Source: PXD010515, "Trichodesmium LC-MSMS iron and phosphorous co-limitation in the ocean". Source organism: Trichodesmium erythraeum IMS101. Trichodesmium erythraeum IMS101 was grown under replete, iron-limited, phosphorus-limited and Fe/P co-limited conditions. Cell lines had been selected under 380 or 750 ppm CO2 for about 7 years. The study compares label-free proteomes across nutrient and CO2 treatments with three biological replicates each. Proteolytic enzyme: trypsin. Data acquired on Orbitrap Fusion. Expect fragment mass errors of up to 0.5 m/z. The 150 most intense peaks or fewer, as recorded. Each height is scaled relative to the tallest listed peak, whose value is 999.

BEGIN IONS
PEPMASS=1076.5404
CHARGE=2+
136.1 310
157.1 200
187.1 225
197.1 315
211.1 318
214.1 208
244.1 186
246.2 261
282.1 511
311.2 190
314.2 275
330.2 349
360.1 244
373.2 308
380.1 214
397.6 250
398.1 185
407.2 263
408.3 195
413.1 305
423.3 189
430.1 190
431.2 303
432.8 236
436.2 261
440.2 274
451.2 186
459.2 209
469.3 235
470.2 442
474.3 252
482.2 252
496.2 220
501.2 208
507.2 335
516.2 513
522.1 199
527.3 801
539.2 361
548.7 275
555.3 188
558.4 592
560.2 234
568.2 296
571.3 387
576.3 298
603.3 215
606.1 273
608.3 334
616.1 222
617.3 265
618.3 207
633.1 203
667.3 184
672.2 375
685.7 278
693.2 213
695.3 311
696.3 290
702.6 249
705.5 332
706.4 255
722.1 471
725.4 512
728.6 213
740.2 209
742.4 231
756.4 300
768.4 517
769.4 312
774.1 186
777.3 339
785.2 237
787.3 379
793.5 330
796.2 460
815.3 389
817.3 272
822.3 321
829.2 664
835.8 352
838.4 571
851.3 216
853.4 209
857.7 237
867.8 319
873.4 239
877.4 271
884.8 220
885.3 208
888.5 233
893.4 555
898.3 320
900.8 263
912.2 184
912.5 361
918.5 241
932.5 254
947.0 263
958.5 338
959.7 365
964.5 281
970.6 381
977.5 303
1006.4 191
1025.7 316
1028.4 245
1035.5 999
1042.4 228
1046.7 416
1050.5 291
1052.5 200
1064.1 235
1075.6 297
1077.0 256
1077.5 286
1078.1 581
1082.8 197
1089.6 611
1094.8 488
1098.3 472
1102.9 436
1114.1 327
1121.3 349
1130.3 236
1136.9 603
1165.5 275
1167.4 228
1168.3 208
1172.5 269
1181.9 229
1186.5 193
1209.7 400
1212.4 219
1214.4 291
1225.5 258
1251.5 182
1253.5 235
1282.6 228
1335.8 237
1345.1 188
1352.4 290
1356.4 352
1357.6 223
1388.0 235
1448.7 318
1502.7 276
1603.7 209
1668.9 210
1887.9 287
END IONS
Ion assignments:
mz,ion
211.1,b2
311.2,a3
373.2,y3
469.3,y4-H2O
470.2,b4
558.4,y5
571.3,b5
768.4,y7
769.4,y7 isotope
817.3,b7
1094.8,y11
1165.5,y12
1335.8,y14
ID: IPQMTVM[Oxidation]GIAGPGDPLANPEK - 85%; other - 15%
Modifications: oxidation on M7 | Calculated mass: 2151.0704 Da | Mass error: -1.9 ppm | Explained intensity: 10% | Bonds covered: 9 of 20 | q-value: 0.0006 | Source protein: FeMo cofactor biosynthesis protein NifB (Tery_4133, Q10X83) | Species: Trichodesmium erythraeum | Neutral mass: 2151.066 Da | Order not shown by the fragments: I1-P2, Q3-M4, V6-M7, G8-I9, G11-D14, P15-L16, A17-N18, P19-K21